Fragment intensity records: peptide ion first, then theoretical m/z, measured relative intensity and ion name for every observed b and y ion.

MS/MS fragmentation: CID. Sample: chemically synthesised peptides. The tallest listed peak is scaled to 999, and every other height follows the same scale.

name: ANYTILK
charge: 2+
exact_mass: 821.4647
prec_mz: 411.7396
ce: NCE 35
mz: [147.1128, 186.0873, 260.1969, 319.1996, 349.1506, 373.2809, 376.2211, 450.1983, 474.3286, 563.2824, 637.3920, 676.3665, 751.4349]
RelativeIntensity: [175, 278, 128, 44, 88, 117, 78, 15, 211, 33, 999, 85, 73]
ion: ["y1", "b2", "y2", "y5(2+)", "b3", "y3", "y6(2+)", "b4", "y4", "b5", "y5", "b6", "y6"]

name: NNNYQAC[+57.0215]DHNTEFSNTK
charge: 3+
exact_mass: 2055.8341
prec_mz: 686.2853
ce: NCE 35
mz: [229.0931, 248.1605, 298.6556, 343.1360, 362.2034, 363.1768, 413.7007, 449.2354, 470.7222, 506.1994, 539.2516, 559.2094, 596.3038, 596.7651, 616.2309, 634.2579, 666.7548, 676.7804, 705.2951, 712.2990, 725.3464, 731.2760, 776.3282, 804.8102, 826.3941, 857.8599, 865.3257, 914.8814, 940.4371, 955.8716, 971.9028, 980.3527, 1077.4960, 1192.5229, 1231.4545, 1352.5536, 1423.5907, 1461.5448, 1551.6493]
RelativeIntensity: [74, 5, 2, 44, 4, 3, 4, 29, 1, 85, 66, 6, 159, 159, 22, 30, 13, 130, 21, 581, 46, 16, 430, 1, 32, 999, 5, 970, 20, 19, 44, 7, 10, 3, 1, 4, 3, 1, 1]
ion: ["b2", "y2", "y5(2+)", "b3", "y3", "y6(2+)", "y7(2+)", "y4", "y8(2+)", "b4", "y9(2+)", "b9(2+)", "y5", "y10(2+)", "b10(2+)", "b5", "b11(2+)", "y11(2+)", "b6", "y12(2+)", "y6", "b12(2+)", "y13(2+)", "b13(2+)", "y7", "y14(2+)", "b7", "y15(2+)", "y8", "b16(2+)", "y16(2+)", "b8", "y9", "y10", "b10", "y11", "y12", "b12", "y13"]

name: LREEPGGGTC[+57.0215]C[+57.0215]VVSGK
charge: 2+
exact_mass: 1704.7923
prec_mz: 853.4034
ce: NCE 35
mz: [270.1924, 291.1663, 390.2347, 399.2350, 449.2249, 455.7097, 484.2204, 489.3031, 512.7311, 528.2776, 529.2402, 541.2419, 589.7682, 609.2555, 625.3304, 649.3338, 654.2896, 658.7897, 682.3519, 708.3239, 739.3734, 751.8400, 796.3948, 796.8614, 809.3644, 897.4424, 910.4121, 967.4336, 1024.4551, 1057.4731, 1081.4764, 1178.5293, 1217.5038, 1307.5719, 1316.5721, 1415.6406, 1436.6145, 1502.6726, 1559.6941]
RelativeIntensity: [28, 361, 184, 163, 60, 21, 14, 61, 14, 676, 193, 17, 30, 135, 61, 165, 42, 231, 84, 67, 192, 70, 145, 145, 279, 106, 44, 122, 112, 112, 25, 999, 90, 77, 493, 864, 98, 127, 140]
ion: ["b2", "y3", "y4", "b3", "b9(2+)", "y8(2+)", "y9(2+)", "y5", "y10(2+)", "b4", "b10(2+)", "y11(2+)", "y12(2+)", "b11(2+)", "b5", "y6", "y13(2+)", "b12(2+)", "b6", "b13(2+)", "b7", "b14(2+)", "b8", "y15(2+)", "y7", "b9", "y8", "y9", "y10", "b10", "y11", "y12", "b11", "y13", "b12", "b13", "y14", "b14", "b15"]

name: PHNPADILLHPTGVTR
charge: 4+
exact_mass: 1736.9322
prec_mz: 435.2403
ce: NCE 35
mz: [175.0846, 175.1190, 188.1212, 223.6110, 235.1190, 256.4768, 259.1295, 267.1557, 276.1666, 294.1715, 315.6821, 316.6430, 331.8662, 349.1619, 369.5609, 373.1850, 375.2350, 384.2116, 402.5524, 407.9032, 429.7271, 431.5822, 440.7536, 446.2146, 455.2421, 463.9331, 486.2691, 488.2649, 497.2956, 501.9474, 517.2518, 521.9474, 533.3042, 547.6337, 553.8376, 554.7985, 611.3511, 630.3569, 632.2787, 646.8697, 682.3595, 695.3961, 731.8937, 745.3628, 752.4175, 767.4158, 782.4175, 858.4468, 880.4999, 971.5309]
RelativeIntensity: [6, 6, 2, 74, 52, 1, 203, 2, 5, 10, 14, 189, 26, 114, 113, 107, 13, 25, 10, 67, 7, 1, 75, 15, 5, 21, 8, 15, 251, 11, 40, 3, 5, 5, 209, 33, 999, 107, 94, 4, 2, 1, 2, 38, 1, 5, 1, 1, 1, 1]
ion: ["b3(2+)", "y1", "y3(2+)", "b4(2+)", "b2", "y7(3+)", "b5(2+)", "y5(2+)", "y2", "y8(3+)", "y6(2+)", "b6(2+)", "y9(3+)", "b3", "y10(3+)", "b7(2+)", "y3", "y7(2+)", "b11(3+)", "y11(3+)", "b8(2+)", "y12(3+)", "y8(2+)", "b4", "b13(3+)", "y13(3+)", "b9(2+)", "b14(3+)", "y9(2+)", "y14(3+)", "b5", "b15(3+)", "y5", "y15(3+)", "y10(2+)", "b10(2+)", "y11(2+)", "y6", "b6", "y12(2+)", "b13(2+)", "y13(2+)", "b14(2+)", "b7", "y14(2+)", "y7", "b15(2+)", "b8", "y8", "b9"]

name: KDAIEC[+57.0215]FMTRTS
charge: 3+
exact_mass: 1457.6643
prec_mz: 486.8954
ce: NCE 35
mz: [158.0868, 182.1030, 207.0975, 232.6268, 244.1292, 279.1501, 298.1471, 315.1663, 359.1654, 363.1987, 371.6812, 428.2504, 432.6996, 451.6966, 464.2463, 498.2199, 516.2179, 548.7437, 557.2930, 572.7599, 595.2868, 608.2784, 626.7943, 665.7919, 677.3181, 717.3236, 742.3552, 864.3920, 902.3859, 995.4325, 1031.4285]
RelativeIntensity: [1, 2, 67, 20, 31, 40, 256, 32, 289, 196, 241, 200, 616, 365, 999, 296, 107, 90, 230, 35, 803, 27, 350, 31, 865, 365, 188, 230, 9, 32, 1]
ion: ["b3(2+)", "y3(2+)", "y2", "y4(2+)", "b2", "b5(2+)", "y5(2+)", "b3", "b6(2+)", "y3", "y6(2+)", "b4", "b7(2+)", "y7(2+)", "y4", "b8(2+)", "y8(2+)", "b9(2+)", "b5", "y9(2+)", "y5", "y10(2+)", "b10(2+)", "y11(2+)", "b11(2+)", "b6", "y6", "b7", "y7", "b8", "y8"]